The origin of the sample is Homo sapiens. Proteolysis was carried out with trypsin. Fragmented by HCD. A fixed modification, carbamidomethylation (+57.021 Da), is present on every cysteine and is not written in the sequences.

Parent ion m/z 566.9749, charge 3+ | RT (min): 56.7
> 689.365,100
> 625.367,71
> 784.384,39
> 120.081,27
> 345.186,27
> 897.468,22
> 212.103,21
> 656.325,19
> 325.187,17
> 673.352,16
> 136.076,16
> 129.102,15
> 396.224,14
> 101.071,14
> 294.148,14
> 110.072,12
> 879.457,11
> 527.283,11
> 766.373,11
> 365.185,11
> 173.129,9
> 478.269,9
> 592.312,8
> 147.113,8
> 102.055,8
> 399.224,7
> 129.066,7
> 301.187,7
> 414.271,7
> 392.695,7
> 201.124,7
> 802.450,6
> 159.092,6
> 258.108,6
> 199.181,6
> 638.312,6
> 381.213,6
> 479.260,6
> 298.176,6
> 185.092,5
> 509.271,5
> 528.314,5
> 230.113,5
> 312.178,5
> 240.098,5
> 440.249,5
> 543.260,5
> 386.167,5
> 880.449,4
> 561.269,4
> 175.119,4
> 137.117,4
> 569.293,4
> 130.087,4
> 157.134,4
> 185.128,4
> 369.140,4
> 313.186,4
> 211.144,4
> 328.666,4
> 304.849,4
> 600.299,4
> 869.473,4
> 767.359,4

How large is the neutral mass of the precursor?
1697.903 Da, where the mass equals 3 times (m/z − 1.00728).

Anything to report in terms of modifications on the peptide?
Yep: oxidation on M14.

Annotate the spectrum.
| m/z | ion |
|---|---|
| 147.11 | y1 |
| 294.15 | y2 |
| 365.19 | y3 |
| 478.27 | y4 |
| 592.31 | y5 |
| 689.37 | y6 |
| 345.19 | y6^2 |
| 802.45 | y7 |
| 185.09 | b2 |
| 298.18 | b3 |
| 399.22 | b4 |
| 527.28 | b5 |
| 656.33 | b6 |
| 784.38 | b7 |
| 897.47 | b8 |
| 129.10 | y1-H2O |
| 130.09 | y1-NH3 |
| 301.19 | y3-CH4SO |
| 414.27 | y4-CH4SO |
| 528.31 | y5-CH4SO |
| 625.37 | y6-CH4SO |
| 313.19 | y6-CH4SO^2 |
| 381.21 | b4-H2O |
| 509.27 | b5-H2O |
| 638.31 | b6-H2O |
| 766.37 | b7-H2O |
| 767.36 | b7-NH3 |
| 879.46 | b8-H2O |
| 880.45 | b8-NH3 |
| 869.47 | a8 |
| 157.13 | internal LA-CO |
| 185.13 | internal LA |
| 211.14 | internal PL |
| 212.10 | internal PN |
| 230.11 | internal TQ |
| 240.10 | internal QE-H2O |
| 258.11 | internal QE |
| 325.19 | internal IPN |
| 386.17 | internal QEQ |
| 396.22 | internal PNLA |
| 440.25 | internal PLTQ |
| 543.26 | internal PNLAM[Oxidation] |
| 569.29 | internal PLTQE |
| 101.07 | imm. Q |
| 102.06 | imm. E |

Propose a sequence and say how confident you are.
{"SPLTQEQLIPNLAM[Oxidation]K": "98%"}